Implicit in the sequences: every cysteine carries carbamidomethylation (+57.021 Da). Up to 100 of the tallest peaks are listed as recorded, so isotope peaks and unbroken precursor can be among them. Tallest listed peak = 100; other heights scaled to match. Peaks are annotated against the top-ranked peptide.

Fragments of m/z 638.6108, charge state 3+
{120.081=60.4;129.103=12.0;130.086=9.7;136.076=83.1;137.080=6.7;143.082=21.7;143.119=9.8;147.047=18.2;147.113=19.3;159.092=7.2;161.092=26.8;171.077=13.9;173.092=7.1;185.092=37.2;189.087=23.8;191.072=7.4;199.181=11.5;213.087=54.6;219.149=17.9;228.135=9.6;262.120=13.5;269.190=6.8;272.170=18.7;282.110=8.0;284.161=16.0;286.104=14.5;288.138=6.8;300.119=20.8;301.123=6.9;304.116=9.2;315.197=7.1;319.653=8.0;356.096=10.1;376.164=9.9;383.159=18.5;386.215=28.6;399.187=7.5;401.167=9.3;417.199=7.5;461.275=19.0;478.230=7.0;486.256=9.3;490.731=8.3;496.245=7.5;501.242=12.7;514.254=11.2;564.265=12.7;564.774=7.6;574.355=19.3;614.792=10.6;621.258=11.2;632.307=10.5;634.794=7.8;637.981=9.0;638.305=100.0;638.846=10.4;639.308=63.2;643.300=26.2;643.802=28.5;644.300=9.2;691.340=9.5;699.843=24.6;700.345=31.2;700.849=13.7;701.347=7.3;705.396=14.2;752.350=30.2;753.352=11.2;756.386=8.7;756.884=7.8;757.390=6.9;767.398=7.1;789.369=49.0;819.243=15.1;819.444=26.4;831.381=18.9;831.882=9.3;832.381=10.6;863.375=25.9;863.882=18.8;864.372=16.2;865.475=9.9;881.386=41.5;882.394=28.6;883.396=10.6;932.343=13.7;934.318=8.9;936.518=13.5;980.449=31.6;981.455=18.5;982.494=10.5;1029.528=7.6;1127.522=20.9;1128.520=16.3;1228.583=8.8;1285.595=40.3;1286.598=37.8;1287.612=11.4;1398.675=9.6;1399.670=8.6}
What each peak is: 147.113 y1, 461.275 y4, 574.355 y5, 705.396 y6, 819.444 y7, 982.494 y8, 863.375 y15++, 189.087 b2, 819.243 b8, 129.103 y1-H2O, 130.086 y1-NH3, 831.381 y15-CH4SO++, 171.077 b2-H2O, 161.092 a2, 136.076 immonium Y, 137.080 immonium Y iso1, 831.882 y15-CH4SO++ iso1, 832.381 y15-CH4SO++ iso2, 863.882 y15++ iso1
Proposed peptide: STSGSM(ox)DDLYNMINTVK, carrying a sodium ion in place of a proton (+21.982 Da) at an undetermined site [probable]
Precursor neutral mass: 1912.811 Da

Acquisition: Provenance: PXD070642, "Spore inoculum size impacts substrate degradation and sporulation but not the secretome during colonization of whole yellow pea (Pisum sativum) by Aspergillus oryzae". The study covers Lathyrus oleraceus and Aspergillus oryzae RIB40. Conditions of this sample: material: aqueous extract of colonized pea; time: 7 days; medium: whole yellow pea (solid-state fermentation). The digestion used trypsin. Spectra were acquired on Orbitrap Exploris 480.